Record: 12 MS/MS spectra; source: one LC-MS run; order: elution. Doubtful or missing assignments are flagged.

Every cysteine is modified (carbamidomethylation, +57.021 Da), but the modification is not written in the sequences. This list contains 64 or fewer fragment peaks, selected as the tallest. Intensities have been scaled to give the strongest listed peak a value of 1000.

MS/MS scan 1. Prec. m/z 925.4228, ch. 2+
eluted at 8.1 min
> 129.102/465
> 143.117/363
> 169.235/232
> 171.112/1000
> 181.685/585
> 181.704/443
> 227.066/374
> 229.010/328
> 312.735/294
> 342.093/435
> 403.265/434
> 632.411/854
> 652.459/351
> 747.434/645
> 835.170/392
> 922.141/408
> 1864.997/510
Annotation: 403.265 -> y3; 632.411 -> y5; 747.434 -> y6; 171.112 -> b2; 129.102 -> y1-H2O; 143.117 -> a2
Possible peptides:
1. VAEDDEDDDVDTKKQK - probable, 90%
PTMs: none | Molecular formula: C74H120N20O35 | Error: +4.6 ppm

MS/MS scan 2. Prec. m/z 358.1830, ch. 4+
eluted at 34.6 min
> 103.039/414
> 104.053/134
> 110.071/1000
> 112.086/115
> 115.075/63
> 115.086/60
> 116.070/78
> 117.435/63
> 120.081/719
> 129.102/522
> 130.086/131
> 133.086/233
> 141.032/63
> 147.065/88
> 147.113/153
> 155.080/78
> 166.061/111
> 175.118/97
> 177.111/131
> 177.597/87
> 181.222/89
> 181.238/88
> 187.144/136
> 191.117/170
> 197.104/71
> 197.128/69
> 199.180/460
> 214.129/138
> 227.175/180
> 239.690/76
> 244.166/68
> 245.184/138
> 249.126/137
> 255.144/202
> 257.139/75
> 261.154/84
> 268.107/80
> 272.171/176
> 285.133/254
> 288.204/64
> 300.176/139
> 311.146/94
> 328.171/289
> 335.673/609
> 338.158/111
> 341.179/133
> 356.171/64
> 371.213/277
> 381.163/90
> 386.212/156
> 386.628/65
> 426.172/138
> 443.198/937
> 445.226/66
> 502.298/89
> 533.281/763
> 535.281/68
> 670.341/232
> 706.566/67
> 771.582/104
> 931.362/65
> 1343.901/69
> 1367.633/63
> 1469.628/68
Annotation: 175.118 -> y1; 272.171 -> y2; 386.212 -> y3; 533.281 -> y4; 670.341 -> y5; 335.673 -> y5++; 214.129 -> b2; 328.171 -> b3; 443.198 -> b4; 255.144 -> y2-NH3; 197.104 -> b2-NH3; 311.146 -> b3-NH3; 426.172 -> b4-NH3; 300.176 -> a3; 257.139 -> internal FH-CO; 285.133 -> internal FH; 356.171 -> internal AFH; 110.071 -> imm(H); 112.086 -> imm(R-NH3); 120.081 -> imm(F)
Possible peptides:
1. RGNDVAFHFNPR - confident, 99%
PTMs: none | Molecular formula: C63H92N22O17 | Error: +1.3 ppm | Protein: Galectin-3 (Lgals3, P16110)

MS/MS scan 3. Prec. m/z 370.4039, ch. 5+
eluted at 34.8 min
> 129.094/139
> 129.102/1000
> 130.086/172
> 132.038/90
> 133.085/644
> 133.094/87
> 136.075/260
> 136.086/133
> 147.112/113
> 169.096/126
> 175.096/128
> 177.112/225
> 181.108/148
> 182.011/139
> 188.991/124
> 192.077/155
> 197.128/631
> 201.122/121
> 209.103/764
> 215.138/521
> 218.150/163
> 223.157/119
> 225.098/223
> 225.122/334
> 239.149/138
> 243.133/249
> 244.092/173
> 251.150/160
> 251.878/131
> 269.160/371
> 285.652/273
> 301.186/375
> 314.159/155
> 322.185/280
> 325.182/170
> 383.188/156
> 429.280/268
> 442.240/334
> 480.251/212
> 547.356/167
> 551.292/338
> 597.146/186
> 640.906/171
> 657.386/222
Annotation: 147.112 -> y1; 218.150 -> y2; 442.240 -> y4; 285.652 -> y6++; 314.159 -> y7++; 209.103 -> b2; 322.185 -> b3; 480.251 -> b5; 551.292 -> b6; 129.102 -> y1-H2O; 130.086 -> y1-NH3; 201.122 -> y2-NH3; 181.108 -> a2
Possible peptides:
1. AHLGTALKANPFGGASHAK - confident, 99%
PTMs: none | Molecular formula: C82H130N26O23 | Error: +1.6 ppm | Protein: Small ribosomal subunit protein uS12 (Rps23, P62267)

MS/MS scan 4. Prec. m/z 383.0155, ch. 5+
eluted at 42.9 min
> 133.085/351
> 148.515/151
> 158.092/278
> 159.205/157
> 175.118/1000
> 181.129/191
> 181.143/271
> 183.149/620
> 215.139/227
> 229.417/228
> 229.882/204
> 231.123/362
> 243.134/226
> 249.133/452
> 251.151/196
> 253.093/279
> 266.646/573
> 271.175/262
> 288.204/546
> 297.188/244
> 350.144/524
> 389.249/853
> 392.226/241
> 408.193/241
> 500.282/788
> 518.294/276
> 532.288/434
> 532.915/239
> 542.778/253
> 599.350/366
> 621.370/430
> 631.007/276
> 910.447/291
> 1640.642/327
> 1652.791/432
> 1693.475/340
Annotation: 175.118 -> y1; 288.204 -> y2; 389.249 -> y3; 518.294 -> y4; 621.370 -> b5; 542.778 -> b9++; 158.092 -> y1-NH3; 271.175 -> y2-NH3; 500.282 -> y4-H2O; 599.350 -> y5-H2O; 249.133 -> b2-NH3; 215.139 -> internal TL; 243.134 -> internal LE; 251.151 -> internal HL; 253.093 -> internal DH; 350.144 -> internal PDH
Possible peptides:
1. KHLEINPDHPIVETLR - probable, 90%
PTMs: none | Molecular formula: C85H139N25O25 | Error: +1.9 ppm | Protein: Heat shock protein HSP 90-beta (Hsp90ab1, P11499)

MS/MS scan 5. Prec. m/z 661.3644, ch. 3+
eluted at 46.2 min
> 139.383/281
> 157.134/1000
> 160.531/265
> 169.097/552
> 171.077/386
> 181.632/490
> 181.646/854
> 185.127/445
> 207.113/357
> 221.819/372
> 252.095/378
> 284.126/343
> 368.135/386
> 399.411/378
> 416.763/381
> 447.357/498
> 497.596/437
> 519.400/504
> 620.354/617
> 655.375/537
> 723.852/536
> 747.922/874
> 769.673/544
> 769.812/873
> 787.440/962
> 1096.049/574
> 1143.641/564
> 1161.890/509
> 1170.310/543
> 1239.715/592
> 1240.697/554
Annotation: 787.440 -> y8; 1239.715 -> y12; 620.354 -> y12++; 747.922 -> y15++; 185.127 -> b2; 157.134 -> a2
Possible peptides:
1. ALSTDPASPNLKSQLAAAAR - possible, 60%
2. another sequence or form - possible, 40%

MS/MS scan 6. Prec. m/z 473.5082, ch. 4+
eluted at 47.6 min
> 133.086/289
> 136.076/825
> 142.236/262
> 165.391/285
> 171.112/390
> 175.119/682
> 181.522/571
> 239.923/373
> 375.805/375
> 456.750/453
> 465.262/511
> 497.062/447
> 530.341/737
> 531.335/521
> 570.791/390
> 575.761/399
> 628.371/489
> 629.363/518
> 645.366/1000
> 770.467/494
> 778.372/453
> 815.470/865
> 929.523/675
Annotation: 175.119 -> y1; 530.341 -> y4; 645.366 -> y5; 815.470 -> y7; 929.523 -> y8; 465.262 -> y8++; 778.372 -> b7; 456.750 -> y8-NH3++; 171.112 -> internal GL; 136.076 -> imm(Y)
Possible peptides:
1. DGKYSQVLANGLDNKLR - probable, 90%
PTMs: none | Molecular formula: C81H135N25O27 | Error: +4.1 ppm

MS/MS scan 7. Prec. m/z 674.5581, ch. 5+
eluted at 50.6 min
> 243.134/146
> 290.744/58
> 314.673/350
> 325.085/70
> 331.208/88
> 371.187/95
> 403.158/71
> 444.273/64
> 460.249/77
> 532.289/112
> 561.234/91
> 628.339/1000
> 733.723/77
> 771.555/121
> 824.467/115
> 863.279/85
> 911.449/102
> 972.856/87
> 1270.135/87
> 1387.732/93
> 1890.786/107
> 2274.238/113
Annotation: 331.208 -> y3; 460.249 -> y4; 628.339 -> y6; 314.673 -> y6++; 824.467 -> y8; 243.134 -> b2; 371.187 -> b3
Possible peptides:
1. LEQYTNAIEGTKASKPMKPAASDLPVPAEGVR - possible, 60%
2. another sequence or form - possible, 40%

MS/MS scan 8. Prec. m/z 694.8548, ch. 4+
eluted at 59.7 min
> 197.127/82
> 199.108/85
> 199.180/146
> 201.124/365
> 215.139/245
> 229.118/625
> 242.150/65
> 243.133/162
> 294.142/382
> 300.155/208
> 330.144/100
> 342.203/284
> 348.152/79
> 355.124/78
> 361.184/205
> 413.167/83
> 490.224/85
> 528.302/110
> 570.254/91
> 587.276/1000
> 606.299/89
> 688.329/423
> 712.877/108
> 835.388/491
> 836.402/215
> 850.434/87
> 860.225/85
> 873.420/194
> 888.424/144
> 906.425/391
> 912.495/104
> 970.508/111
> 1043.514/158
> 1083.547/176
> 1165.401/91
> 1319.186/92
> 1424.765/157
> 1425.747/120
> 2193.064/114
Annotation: 361.184 -> y3; 490.224 -> y4; 587.276 -> y5; 294.142 -> y5++; 688.329 -> y6; 835.388 -> y7; 906.425 -> y8; 229.118 -> b2; 342.203 -> b3; 1424.765 -> b13; 712.877 -> b13++; 570.254 -> y5-NH3; 888.424 -> y8-H2O; 201.124 -> a2; 197.127 -> internal IT-H2O; 199.108 -> internal TP; 215.139 -> internal IT; 243.133 -> internal EI; 330.144 -> internal PSY-H2O; 348.152 -> internal PSY; 413.167 -> internal PEGE
Possible peptides:
1. VEIIANDQGNRITPSYVAFTPEGER - probable, 90%
PTMs: none | Molecular formula: C121H190N34O41 | Error: +2.6 ppm | Protein: Endoplasmic reticulum chaperone BiP (Hspa5, P20029)

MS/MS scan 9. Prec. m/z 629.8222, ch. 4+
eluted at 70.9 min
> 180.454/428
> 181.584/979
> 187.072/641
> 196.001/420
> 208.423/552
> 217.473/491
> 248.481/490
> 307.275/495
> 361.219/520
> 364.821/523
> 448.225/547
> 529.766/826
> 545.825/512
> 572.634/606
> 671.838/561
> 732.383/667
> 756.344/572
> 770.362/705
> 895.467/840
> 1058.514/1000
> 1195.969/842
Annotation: 361.219 -> y3; 895.467 -> y8; 1058.514 -> y9; 529.766 -> y9++; 732.383 -> b6
Possible peptides:
1. DEKVFLLGEEVAQYDGAYKVSR - possible, 60%
2. another sequence or form - possible, 40%

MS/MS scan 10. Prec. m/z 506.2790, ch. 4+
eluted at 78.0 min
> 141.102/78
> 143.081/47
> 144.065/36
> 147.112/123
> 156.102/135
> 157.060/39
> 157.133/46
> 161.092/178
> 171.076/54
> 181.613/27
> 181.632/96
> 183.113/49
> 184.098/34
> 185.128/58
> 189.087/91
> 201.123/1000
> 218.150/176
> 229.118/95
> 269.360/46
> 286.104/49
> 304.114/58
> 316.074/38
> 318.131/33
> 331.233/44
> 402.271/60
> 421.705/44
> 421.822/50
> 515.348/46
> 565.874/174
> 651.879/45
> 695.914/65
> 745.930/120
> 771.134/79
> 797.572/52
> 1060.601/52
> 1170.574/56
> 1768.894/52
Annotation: 147.112 -> y1; 218.150 -> y2; 331.233 -> y3; 402.271 -> y4; 515.348 -> y5; 565.874 -> y10++; 745.930 -> y14++; 229.118 -> b2; 201.123 -> a2; 157.133 -> internal AL-CO; 161.092 -> internal TS-CO; 171.076 -> internal TS-H2O; 185.128 -> internal AL; 189.087 -> internal TS; 286.104 -> internal TSD-H2O; 304.114 -> internal TSD
Possible peptides:
1. DITSDTSGDFRKALLALAK - probable, 90%
PTMs: none | Molecular formula: C88H148N24O30 | Error: +3.7 ppm | Protein: Annexin A1 (Anxa1, P10107)

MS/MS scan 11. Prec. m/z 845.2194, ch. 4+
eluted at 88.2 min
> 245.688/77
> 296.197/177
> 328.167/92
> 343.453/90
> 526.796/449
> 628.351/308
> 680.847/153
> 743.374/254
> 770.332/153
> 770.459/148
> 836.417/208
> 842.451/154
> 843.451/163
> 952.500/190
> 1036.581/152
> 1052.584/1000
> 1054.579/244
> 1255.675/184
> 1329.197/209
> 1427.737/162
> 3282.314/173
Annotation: 628.351 -> y5; 743.374 -> y6; 842.451 -> y7; 1052.584 -> y9; 526.796 -> y9++; 1054.579 -> y18++; 1427.737 -> y25++; 770.459 -> b14++; 296.197 -> b3-H2O; 843.451 -> y7 13C
Possible peptides:
1. ISLPLPTFSSLNLRETNLESLPLVDTHSKR - possible, 60%
2. another sequence or form - possible, 40%

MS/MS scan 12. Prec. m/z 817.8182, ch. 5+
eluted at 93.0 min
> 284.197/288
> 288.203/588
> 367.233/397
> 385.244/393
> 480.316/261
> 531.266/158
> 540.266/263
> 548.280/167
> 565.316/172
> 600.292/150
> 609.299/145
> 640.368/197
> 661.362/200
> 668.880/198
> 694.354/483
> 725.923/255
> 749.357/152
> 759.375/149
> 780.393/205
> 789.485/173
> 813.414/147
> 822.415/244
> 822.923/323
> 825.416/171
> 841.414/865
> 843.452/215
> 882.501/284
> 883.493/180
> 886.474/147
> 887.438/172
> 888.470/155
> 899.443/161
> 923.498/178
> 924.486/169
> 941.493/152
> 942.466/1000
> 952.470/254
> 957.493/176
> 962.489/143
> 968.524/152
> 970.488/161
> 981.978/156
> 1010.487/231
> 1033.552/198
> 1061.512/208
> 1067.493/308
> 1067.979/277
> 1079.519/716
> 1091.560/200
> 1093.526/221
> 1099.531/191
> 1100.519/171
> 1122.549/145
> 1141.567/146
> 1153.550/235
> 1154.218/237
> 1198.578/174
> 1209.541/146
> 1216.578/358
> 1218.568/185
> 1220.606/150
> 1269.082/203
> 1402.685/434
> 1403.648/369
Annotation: 288.203 -> y2; 694.354 -> y5; 841.414 -> y6; 942.466 -> y7; 1079.519 -> y8; 540.266 -> y8++; 1216.578 -> y9; 822.415 -> y12++; 952.470 -> y14++; 1067.493 -> y16++; 1099.531 -> y26+++; 284.197 -> b3; 385.244 -> b4; 789.485 -> b7; 883.493 -> b16++; 1091.560 -> b19++; 1061.512 -> y8-H2O; 531.266 -> y8-H2O++; 1198.578 -> y9-H2O; 813.414 -> y12-H2O++; 367.233 -> b4-H2O; 480.316 -> b5-H2O; 661.362 -> b12-NH3++; 822.923 -> y12++ 13C
Possible peptides:
1. GILTLKYPIEH[+15.9949]GIVTNWDDMEKIWHHTFYNELR - possible, 45%
2. GILTLKYP[+15.9949]IEHGIVTNWDDMEKIWHHTFYNELR - unlikely, 30%
3. GILTLKYPIEHGIVTNW[+15.9949]DDMEKIWHHTFYNELR - unlikely, 10%

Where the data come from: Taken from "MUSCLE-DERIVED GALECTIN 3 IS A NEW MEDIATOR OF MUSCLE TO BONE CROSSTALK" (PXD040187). Sample organism: Mus musculus. The digest was prepared with trypsin. Analysis was carried out on Q Exactive.